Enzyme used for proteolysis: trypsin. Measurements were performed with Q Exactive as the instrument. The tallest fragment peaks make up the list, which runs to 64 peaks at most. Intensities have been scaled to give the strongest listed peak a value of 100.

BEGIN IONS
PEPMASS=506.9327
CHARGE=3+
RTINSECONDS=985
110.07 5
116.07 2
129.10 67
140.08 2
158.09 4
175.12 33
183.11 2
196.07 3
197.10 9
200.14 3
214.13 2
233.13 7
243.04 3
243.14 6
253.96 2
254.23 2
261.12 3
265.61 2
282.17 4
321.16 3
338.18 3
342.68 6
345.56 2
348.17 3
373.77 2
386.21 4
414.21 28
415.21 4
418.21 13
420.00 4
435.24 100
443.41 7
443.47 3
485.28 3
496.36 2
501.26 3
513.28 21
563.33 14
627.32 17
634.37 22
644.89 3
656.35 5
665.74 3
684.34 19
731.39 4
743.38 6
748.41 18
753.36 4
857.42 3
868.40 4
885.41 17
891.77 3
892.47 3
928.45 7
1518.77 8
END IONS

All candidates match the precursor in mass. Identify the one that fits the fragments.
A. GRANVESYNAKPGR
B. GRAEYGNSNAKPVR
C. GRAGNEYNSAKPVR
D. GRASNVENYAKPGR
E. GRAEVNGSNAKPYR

Best fit: E

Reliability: near certain
Peaks accounted for:
| m/z | ion |
|---|---|
| 158.09 | y1-NH3 |
| 175.12 | y1 |
| 197.10 | b2-NH3 |
| 200.14 | AK internal |
| 214.13 | b2 |
| 233.13 | PY-CO internal |
| 261.12 | PY internal |
| 282.17 | y4++ |
| 321.16 | y2-NH3 |
| 338.18 | y2 |
| 342.68 | b7++ |
| 386.21 | a4 |
| 414.21 | b4 |
| 418.21 | y3-NH3 |
| 435.24 | y3 |
| 485.28 | a5 |
| 501.26 | precursor-NH3+++ |
| 513.28 | b5 |
| 563.33 | y4 |
| 627.32 | b6 |
| 634.37 | y5 |
| 656.35 | a7 |
| 684.34 | b7 |
| 731.39 | y13++ |
| 748.41 | y6 |
| 753.36 | b8-H2O |
| 857.42 | a9 |
| 868.40 | b9-NH3 |
| 885.41 | b9 |
| 892.47 | y8 |